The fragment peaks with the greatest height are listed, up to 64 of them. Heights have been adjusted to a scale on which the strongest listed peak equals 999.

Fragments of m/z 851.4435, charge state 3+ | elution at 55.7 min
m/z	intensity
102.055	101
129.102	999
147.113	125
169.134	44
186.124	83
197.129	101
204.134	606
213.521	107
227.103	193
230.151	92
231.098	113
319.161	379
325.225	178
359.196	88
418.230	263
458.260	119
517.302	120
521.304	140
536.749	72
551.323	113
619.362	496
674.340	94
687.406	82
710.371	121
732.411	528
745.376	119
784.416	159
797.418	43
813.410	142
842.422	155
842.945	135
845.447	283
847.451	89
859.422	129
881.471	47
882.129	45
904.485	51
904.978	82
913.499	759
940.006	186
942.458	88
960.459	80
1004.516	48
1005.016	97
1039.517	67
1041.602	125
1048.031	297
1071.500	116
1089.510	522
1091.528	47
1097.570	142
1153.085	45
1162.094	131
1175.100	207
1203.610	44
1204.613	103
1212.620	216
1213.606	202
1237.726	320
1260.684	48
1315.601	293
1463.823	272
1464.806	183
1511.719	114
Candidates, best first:
1) KTEVSEANTEPEPVKPEGLVVN[+0.9840]GK | 0.99
Mods: deamidation on N22
Elemental formula: C110H182N28O41
Monoisotopic mass: 2551.3017 Da
Precursor mass error: +2.7 ppm
Bonds covered: 19 of 23
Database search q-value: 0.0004
From protein: Beta-adducin (Add2, Q9QYB8)
Observed mass: 2551.309 Da
Residues the ladder does not order: P11-E12, P13-V14, P16-E17, G18-L19
Fragment annotation:
102.055 → immonium E
129.102 → y1-H2O
147.113 → y1
169.134 → PV-CO internal
186.124 → y2-H2O
197.129 → PV internal
204.134 → y2
227.103 → EP internal
230.151 → b2
231.098 → TE internal
319.161 → y3
325.225 → PVK internal
359.196 → b3
418.230 → y4
458.260 → b4
517.302 → y5
521.304 → y10^2
536.749 → b10-NH3^2
551.323 → PEPVK internal
619.362 → y12^2
674.340 → b6
687.406 → y7
732.411 → y14^2
745.376 → b7
845.447 → prec-H2O^3
847.451 → y16^2
859.422 → b8
904.485 → y17^2
913.499 → y9
940.006 → y18^2
942.458 → b9-H2O
960.459 → b9
1004.516 → y19^2
1005.016 → y19^2 13C
1039.517 → y20-NH3^2
1041.602 → y10
1048.031 → y20^2
1071.500 → b10-H2O
1089.510 → b10
1097.570 → y21^2
1153.085 → y22-H2O^2
1162.094 → y22^2
1175.100 → b22^2
1203.610 → b23^2
1212.620 → y23^2
1237.726 → y12
1315.601 → b12
1463.823 → y14
1511.719 → b14

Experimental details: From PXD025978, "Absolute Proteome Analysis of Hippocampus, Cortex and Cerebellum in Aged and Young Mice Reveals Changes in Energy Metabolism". This one is from Mus musculus. Brain regions lysed in SDS; MED FASP digestion with LysC then trypsin without cysteine alkylation; LC-MS/MS on Q Exactive HF; MaxQuant analysis with total protein approach quantification. Recorded for this sample: strain: C57BL/10J; extract: SDS lysate, MED FASP LysC and trypsin digest. Proteins were subjected to digestion with trypsin. Spectra were acquired by HCD fragmentation; the instrument was Q Exactive HF.